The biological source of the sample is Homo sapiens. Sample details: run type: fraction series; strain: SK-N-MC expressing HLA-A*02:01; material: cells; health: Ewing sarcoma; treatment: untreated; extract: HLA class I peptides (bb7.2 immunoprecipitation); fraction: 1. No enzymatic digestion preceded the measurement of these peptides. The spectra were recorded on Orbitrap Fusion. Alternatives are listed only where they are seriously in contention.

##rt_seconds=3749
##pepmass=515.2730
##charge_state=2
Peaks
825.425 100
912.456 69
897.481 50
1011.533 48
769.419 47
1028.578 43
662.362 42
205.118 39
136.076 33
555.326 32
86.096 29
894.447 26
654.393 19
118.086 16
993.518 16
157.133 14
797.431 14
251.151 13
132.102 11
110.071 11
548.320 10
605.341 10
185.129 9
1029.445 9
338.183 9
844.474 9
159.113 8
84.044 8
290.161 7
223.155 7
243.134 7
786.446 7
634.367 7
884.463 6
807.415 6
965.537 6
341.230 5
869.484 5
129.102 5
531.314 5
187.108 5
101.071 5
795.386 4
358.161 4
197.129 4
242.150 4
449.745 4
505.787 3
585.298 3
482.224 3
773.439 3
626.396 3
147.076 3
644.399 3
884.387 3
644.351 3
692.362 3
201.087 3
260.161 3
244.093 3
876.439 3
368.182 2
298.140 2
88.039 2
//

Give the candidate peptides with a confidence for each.
HLSPLGGYSV
How sure: very strong

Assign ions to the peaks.
86.096,L/I immonium
110.071,H immonium
118.086,y1
136.076,Y immonium
187.108,y2-H2O
205.118,y2
223.155,a2
251.151,b2
338.183,b3
368.182,y3
482.224,y5
548.320,b5
605.341,b6
634.367,a7
644.351,b7-H2O
662.362,b7
692.362,y7
797.431,a8
807.415,b8-H2O
825.425,b8
884.463,a9
894.447,b9-H2O
912.456,b9
Apparently also in the isolation window: ALRVDVDQL, 2+, precursor 514.79. Ions: y1 132.102, b2 185.129, y2 260.161, b3 341.230, b5 555.326, b6 654.393, b7 769.419, b8 897.481